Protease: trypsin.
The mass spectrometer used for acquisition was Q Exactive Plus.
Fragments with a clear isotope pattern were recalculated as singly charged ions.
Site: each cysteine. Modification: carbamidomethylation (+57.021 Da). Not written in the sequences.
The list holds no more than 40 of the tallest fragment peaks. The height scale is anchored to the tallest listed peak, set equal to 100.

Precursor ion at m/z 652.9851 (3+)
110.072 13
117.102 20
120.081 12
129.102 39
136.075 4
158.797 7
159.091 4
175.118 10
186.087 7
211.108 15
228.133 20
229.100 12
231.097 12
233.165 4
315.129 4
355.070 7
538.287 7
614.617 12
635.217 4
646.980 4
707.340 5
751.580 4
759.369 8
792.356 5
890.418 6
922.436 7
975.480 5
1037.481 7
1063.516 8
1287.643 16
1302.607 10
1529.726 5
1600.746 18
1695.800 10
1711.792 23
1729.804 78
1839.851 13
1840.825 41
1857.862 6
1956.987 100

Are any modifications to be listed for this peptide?
No, none.

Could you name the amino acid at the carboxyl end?
K (lysine).

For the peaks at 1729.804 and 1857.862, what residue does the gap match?
The observed gap, 128.058, agrees with the residue mass of glutamine (Q), 128.059.

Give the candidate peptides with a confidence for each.
- VQEANIHQFMAQFHEK | confident, 99%

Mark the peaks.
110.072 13 immonium H
117.102 20 ?
120.081 12 immonium F
129.102 39 y1-H2O
136.075 4 ?
158.797 7 ?
159.091 4 ?
175.118 10 ?
186.087 7 internal-AN
211.108 15 b2-NH3
228.133 20 b2
229.100 12 ?
231.097 12 ?
233.165 4 ?
315.129 4 internal-EAN
355.070 7 ?
538.287 7 ?
614.617 12 ?
635.217 4 ?
646.980 4 p-H2O+++
707.340 5 ?
751.580 4 ?
759.369 8 y6
792.356 5 ?
890.418 6 y7
922.436 7 ?
975.480 5 ?
1037.481 7 y8
1063.516 8 ?
1287.643 16 ?
1302.607 10 y10
1529.726 5 y12
1600.746 18 y13
1695.800 10 ?
1711.792 23 y14-H2O
1729.804 78 y14
1839.851 13 y15-H2O
1840.825 41 y15-NH3
1857.862 6 y15
1956.987 100 ?

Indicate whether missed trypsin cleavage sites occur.
There are none.

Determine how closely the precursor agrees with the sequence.
The m/z calculates to 652.9843, so the error is +1.2 ppm.